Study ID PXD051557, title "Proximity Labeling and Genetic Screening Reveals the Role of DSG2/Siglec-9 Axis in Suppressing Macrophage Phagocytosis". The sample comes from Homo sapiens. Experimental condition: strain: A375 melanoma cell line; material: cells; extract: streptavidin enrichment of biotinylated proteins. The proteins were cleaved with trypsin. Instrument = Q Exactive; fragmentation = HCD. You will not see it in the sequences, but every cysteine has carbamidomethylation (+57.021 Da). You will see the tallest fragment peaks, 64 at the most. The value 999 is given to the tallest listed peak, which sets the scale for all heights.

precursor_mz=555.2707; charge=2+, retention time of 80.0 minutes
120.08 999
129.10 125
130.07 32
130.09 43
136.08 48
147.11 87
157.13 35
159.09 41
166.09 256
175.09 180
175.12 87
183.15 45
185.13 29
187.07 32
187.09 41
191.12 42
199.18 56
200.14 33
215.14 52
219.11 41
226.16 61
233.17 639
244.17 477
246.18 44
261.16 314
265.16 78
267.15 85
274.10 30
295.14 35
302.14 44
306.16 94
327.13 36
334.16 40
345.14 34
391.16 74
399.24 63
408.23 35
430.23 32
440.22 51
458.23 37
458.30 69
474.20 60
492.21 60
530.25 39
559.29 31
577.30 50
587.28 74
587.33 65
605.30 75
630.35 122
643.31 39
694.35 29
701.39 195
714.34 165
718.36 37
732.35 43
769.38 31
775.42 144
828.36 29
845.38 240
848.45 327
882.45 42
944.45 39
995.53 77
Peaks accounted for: y1+ = 166.09; y2+ = 265.16; b6+ = 643.31; b7+ = 714.34; b8+ = 845.38; b9+ = 944.45; b8-NH3+ = 828.36; imm(F) = 120.08
Best hit: KNDIGDAMVF [likely]